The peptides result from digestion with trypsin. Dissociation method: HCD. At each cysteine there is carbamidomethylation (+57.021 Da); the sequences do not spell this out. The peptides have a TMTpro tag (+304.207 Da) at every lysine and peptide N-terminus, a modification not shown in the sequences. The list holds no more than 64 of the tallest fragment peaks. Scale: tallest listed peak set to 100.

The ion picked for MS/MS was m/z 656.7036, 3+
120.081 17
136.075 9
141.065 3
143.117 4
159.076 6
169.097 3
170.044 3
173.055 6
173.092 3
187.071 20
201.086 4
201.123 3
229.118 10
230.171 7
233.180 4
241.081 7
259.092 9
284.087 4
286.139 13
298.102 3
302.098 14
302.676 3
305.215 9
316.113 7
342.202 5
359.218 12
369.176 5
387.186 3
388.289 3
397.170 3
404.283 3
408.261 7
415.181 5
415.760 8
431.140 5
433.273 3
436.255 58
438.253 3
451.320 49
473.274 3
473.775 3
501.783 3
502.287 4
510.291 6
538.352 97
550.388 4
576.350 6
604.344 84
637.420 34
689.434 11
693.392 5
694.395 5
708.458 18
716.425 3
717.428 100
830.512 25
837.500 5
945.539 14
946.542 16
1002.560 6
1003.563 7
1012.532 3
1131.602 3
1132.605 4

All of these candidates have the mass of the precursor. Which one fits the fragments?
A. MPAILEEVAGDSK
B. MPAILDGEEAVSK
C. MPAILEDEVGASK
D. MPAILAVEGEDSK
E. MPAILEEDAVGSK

It is B, MPAILDGEEAVSK. Totals of matched b and y ions: 6 for A, 12 for B, 6 for C, 6 for D and 6 for E.

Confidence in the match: almost certain
Assigned peaks:
  159.076 GE-CO internal
  169.097 PA internal
  173.055 DG internal
  173.092 EA-CO internal
  187.071 GE internal
  201.086 EA internal
  201.123 LD-CO internal
  229.118 LD internal
  241.081 EE-H2O internal
  259.092 EE internal
  284.087 DGE-H2O internal
  286.139 LDG internal
  298.102 GEE-H2O internal
  302.098 DGE internal
  305.215 intact tag
  316.113 GEE internal
  342.202 ILD internal
  387.186 EAVS internal
  408.261 a1
  415.181 LDGE internal
  431.140 DGEE internal
  436.255 b1
  451.320 y1
  510.291 PAILD internal
  538.352 y2
  576.350 a3
  604.344 b3
  637.420 y3
  689.434 a4
  708.458 y4
  717.428 b4
  830.512 b5
  837.500 y5
  945.539 b6
  946.542 b6 M+1
  1002.560 b7
  1003.563 b7 M+1
  1131.602 b8
  1132.605 b8 M+1